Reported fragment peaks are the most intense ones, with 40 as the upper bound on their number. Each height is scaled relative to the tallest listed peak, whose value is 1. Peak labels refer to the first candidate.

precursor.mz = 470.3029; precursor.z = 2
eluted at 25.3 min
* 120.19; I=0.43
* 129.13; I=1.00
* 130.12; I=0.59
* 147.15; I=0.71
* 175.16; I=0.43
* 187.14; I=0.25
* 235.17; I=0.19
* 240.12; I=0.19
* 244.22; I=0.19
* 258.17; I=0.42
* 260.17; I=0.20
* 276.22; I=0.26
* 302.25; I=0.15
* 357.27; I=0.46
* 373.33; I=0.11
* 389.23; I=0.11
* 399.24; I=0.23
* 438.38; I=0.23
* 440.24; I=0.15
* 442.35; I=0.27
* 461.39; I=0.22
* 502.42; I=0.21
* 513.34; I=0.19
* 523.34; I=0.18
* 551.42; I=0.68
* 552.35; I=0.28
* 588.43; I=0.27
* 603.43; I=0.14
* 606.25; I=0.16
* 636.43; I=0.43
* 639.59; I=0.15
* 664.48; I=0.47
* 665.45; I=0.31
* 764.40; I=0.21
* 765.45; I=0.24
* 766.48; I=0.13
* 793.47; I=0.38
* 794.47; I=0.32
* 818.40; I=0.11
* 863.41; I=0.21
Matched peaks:
120.19  immonium F
129.13  y1-H2O
147.15  y1
258.17  b2-H2O
260.17  y2
276.22  b2
389.23  b3
461.39  prec-H2O^2+
551.42  y4
552.35  b4
664.48  y5
793.47  b6
Best candidate: KFIYKIK
Posterior probability: 85%
Other contenders: RLPALLEK [10%]
More than one peptide fits the precursor and some of the fragments.
Molecular formula: C48H78N10O9
Calculated monoisotopic mass: 938.5953 Da
Precursor error: -4.3 ppm
Backbone bonds with an ion: 5 of 6
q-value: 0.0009
Protein match: Zinc finger protein 425 (ZNF425, Q6IV72)
Species: Homo sapiens
Measured neutral mass: 938.591 Da
Order not fixed by the main ion series: K1-F2

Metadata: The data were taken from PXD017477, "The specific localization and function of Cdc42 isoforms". Sample species: Homo sapiens. Conditions of this sample: strain: HEK; material: cell lysate; extract: GFP-Trap immunoprecipitation, on-bead trypsin/LysC digest; time: 2 days after transfection. The proteins underwent trypsin digestion. Instrument used: Orbitrap Fusion. Fragmentation used: HCD. MS2 resolution: low (0.5 m/z tolerance).